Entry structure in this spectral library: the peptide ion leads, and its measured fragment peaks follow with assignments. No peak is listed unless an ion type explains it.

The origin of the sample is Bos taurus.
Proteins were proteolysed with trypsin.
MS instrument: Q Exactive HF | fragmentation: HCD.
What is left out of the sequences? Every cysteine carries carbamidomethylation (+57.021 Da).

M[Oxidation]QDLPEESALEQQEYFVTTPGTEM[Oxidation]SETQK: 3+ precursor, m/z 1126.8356
147.113	5	y1
276.103	11	b2
376.216	6	y3
386.165	6	internal EQQ
391.129	23	b3
421.169	6	internal QEY
476.220	10	a4
504.212	45	b4
562.250	33	y10 2+
612.774	6	y11 2+
859.351	10	b7
969.423	7	y8
1017.424	9	b9
1059.495	21	y10-CH4SO
1123.495	100	y10
1130.504	12	b10
1224.544	17	y11
1259.546	13	b11
1325.597	33	y12
1387.599	6	b12
1424.658	9	y13
Confidence in the match: 99%

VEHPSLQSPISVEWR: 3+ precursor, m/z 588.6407
175.119	12	y1
201.124	15	a2
275.637	7	b5 2+
298.177	7	internal PSL
361.198	28	y2
366.179	12	b3
430.717	10	b8-H2O 2+
439.722	8	b8 2+
443.743	23	y7 2+
479.246	8	b9-H2O 2+
490.241	18	y3
663.344	14	b6
676.342	100	y5
789.431	34	y6
791.405	17	b7
860.428	23	b8-H2O
878.434	29	b8
886.477	40	y7
Confidence in the match: 99%

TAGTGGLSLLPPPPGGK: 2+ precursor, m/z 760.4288
145.097	3	a2
147.113	6	y1
173.093	4	b2
204.135	2	y2
228.135	7	internal GGL
230.113	5	b3
315.165	2	internal GGLS
358.209	5	y4
389.218	4	internal PPPP
427.192	5	b6-H2O
455.263	18	y5
540.277	7	b7-H2O
552.316	18	y6
627.315	5	b8-H2O
649.367	100	y7
740.395	7	b9-H2O
762.451	16	y8
853.480	7	b10-H2O
962.574	15	y10
1132.674	4	y12
1189.692	5	y13
Confidence in the match: 99%